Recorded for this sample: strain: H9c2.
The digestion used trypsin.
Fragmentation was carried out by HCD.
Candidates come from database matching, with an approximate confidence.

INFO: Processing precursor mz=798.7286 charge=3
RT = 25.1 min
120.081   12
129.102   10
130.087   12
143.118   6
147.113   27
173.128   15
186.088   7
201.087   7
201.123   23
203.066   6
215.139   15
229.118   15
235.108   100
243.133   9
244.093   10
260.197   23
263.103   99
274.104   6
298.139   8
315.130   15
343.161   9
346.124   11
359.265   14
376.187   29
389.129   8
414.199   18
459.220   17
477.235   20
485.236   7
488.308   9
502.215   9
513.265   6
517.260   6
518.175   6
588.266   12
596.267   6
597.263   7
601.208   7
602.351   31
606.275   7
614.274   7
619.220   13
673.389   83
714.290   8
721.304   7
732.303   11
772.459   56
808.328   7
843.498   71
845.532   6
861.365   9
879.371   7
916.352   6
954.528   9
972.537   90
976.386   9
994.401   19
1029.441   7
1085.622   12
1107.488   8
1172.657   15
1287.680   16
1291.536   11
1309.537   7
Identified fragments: 120.081 = immonium F | 129.102 = y1-H2O | 130.087 = y1-NH3 | 147.113 = y1 | 173.128 = int SI-CO | 186.088 = int AN | 201.087 = int EA | 201.123 = int SI | 203.066 = int DS | 215.139 = int LT | 229.118 = int DL | 235.108 = a2 | 243.133 = int IE | 244.093 = int NE | 260.197 = y2 | 263.103 = b2 | 274.104 = int DSA | 315.130 = int ANE | 343.161 = int NEV | 346.124 = int TED | 359.265 = y3 | 376.187 = b3 | 389.129 = int DSAD | 414.199 = int VANE | 459.220 = b4-H2O | 477.235 = b4 | 488.308 = y4 | 588.266 = b5-H2O | 602.351 = y5 | 606.275 = b5 | 673.389 = y6 | 721.304 = b6 | 772.459 = y7 | 843.498 = y8 | 861.365 = b8-H2O | 879.371 = b8 | 954.528 = y9-H2O | 972.537 = y9 | 976.386 = b9-H2O | 994.401 = b9 | 1085.622 = y10 | 1107.488 = b10 | 1172.657 = y11 | 1287.680 = y12 | 1291.536 = b12-H2O | 1309.537 = b12
Best candidate: DFLTEDSADLDSIEAVANEVLK - 0.99
Chemical formula: C103H164N24O41
Calculated mass: 2393.1486 Da
Precursor mass error: +6.4 ppm
Bond coverage: 19 of 21
Observed mass: 2393.164 Da
Residues whose order the peaks leave open: D1-F2, S7-A8